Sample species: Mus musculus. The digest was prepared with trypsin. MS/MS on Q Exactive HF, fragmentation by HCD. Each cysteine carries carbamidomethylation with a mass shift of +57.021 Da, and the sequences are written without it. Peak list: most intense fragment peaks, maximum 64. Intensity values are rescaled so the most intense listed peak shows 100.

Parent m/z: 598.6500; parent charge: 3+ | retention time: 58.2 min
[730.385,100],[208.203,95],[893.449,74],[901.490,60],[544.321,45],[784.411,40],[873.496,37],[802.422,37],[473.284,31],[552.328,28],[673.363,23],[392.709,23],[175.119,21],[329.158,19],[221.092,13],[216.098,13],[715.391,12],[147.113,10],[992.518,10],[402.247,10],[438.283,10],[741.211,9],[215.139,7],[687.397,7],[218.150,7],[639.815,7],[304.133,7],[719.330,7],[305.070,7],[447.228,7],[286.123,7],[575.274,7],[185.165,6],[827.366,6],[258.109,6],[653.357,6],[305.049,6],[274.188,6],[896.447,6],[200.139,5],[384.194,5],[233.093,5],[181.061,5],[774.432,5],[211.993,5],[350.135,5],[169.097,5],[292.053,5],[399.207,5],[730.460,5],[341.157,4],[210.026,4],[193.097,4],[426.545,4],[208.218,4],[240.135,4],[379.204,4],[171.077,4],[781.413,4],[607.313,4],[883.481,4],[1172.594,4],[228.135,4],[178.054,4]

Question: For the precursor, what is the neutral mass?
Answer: Subtract 1.00728 from the m/z and multiply the result by 3: 1792.928 Da.

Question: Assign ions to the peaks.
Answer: y1 = 175.119, y2 = 274.188, y3 = 402.247, y4 = 473.284, y5 = 544.321, y6 = 673.363, y7 = 730.385, y8 = 893.449, y8²⁺ = 447.228, y9 = 992.518, b4 = 438.283, b5 = 552.328, b6 = 715.391, b7 = 802.422, b8 = 901.490, b7-H2O = 784.411, b7-H2O²⁺ = 392.709, b8-H2O = 883.481, a6 = 687.397, a7 = 774.432, a8 = 873.496, internal PA = 169.097, internal YG-CO = 193.097, internal IN-CO = 200.139, internal YG = 221.092, internal IN = 228.135, internal GEA = 258.109, internal YGE = 350.135

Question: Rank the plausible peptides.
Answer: RPAINYSVYGEAAQVR, probability 99%

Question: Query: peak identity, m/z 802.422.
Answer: m/z 802.422 is assigned as b7, that is, the first 7 residues (RPAINYS), charge 1+.

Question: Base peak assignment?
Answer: At m/z 730.385: y7, corresponding to the last 7 residues (GEAAQVR), charge 1+.

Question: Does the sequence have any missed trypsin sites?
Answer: Zero missed sites.

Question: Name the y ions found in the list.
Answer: y1, y2, y3, y4, y5, y6, y7, y8 and y9.